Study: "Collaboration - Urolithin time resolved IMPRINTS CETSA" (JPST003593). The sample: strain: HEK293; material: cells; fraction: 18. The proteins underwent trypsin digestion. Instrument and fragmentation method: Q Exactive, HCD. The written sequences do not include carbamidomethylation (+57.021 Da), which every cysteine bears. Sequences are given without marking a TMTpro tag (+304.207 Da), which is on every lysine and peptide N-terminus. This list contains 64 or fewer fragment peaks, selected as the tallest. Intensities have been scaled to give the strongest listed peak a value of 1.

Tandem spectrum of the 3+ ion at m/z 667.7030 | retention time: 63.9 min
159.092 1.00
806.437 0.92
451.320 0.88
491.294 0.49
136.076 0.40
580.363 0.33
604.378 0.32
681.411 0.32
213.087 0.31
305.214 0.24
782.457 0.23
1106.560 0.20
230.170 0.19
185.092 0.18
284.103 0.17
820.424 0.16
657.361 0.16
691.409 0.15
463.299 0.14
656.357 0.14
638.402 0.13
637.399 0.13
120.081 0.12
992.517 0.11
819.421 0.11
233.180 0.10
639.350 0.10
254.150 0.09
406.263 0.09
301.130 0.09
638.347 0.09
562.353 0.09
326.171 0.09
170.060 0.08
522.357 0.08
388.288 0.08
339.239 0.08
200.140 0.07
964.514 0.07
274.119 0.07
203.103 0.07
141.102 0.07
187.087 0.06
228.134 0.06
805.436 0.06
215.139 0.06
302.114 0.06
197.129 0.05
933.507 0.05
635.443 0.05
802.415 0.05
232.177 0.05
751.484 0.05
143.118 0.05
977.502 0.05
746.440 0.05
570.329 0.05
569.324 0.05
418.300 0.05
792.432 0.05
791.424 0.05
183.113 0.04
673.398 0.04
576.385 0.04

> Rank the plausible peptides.
WISDWNLTTEK
Chance of being right: 99%

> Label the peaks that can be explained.
imm W 159.09
b4 806.44
y1 451.32
b1 491.29
y2 580.36
b2 604.38
y3 681.41
whole tag 305.21
y4 782.46
b6 1106.56
internal-TT-H2O 185.09
b3 691.41
a1 463.30
b5 992.52
internal-WN 301.13
y2-H2O 562.35
internal-NL-CO 200.14
internal-DW-CO 274.12
internal-TT 203.10
internal-NL 228.13
internal-LT 215.14
internal-DW 302.11
internal-LT-H2O 197.13
b3-H2O 673.40
a2 576.39

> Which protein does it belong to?
Eukaryotic translation initiation factor 3 subunit M (EIF3M, Q7L2H7), residues 150 to 160.